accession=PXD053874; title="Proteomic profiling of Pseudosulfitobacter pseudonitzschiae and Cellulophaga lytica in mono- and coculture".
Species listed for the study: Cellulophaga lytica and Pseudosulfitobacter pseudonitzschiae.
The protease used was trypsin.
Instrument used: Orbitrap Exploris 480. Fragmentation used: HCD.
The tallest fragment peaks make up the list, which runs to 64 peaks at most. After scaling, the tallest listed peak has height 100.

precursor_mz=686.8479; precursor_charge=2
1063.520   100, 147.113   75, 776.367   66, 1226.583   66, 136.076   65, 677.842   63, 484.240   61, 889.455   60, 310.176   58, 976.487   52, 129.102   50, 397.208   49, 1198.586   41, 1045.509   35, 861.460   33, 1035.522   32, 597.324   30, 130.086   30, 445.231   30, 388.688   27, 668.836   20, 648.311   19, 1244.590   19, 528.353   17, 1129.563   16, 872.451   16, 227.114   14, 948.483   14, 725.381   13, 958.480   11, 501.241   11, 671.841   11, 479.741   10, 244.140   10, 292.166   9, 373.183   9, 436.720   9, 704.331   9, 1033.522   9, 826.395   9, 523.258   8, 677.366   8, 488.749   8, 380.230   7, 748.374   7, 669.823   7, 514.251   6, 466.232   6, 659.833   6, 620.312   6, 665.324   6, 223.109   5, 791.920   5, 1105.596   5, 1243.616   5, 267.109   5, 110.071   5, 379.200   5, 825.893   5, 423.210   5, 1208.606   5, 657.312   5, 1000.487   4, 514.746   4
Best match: SREQFQLSSYK [99%]
Elemental formula: C60H93N17O20; Bond coverage: 9 of 10; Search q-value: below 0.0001; Residues whose order the peaks leave open: S1-R2
Explained peaks: 147.113: y1 | 310.176: y2 | 397.208: y3 | 484.240: y4 | 597.324: y5 | 725.381: y6 | 872.451: y7 | 1129.563: y9 | 244.140: b2 | 373.183: b3 | 501.241: b4 | 648.311: b5 | 776.367: b6 | 388.688: b6 2+ | 889.455: b7 | 445.231: b7 2+ | 976.487: b8 | 488.749: b8 2+ | 1063.520: b9 | 1226.583: b10 | 129.102: y1-H2O | 130.086: y1-NH3 | 292.166: y2-H2O | 379.200: y3-H2O | 466.232: y4-H2O | 227.114: b2-NH3 | 436.720: b7-NH3 2+ | 958.480: b8-H2O | 479.741: b8-H2O 2+ | 1045.509: b9-H2O | 523.258: b9-H2O 2+ | 620.312: a5 | 748.374: a6 | 861.460: a7 | 1035.522: a9 | 1198.586: a10 | 677.842: prec-H2O 2+ | 136.076: Y immonium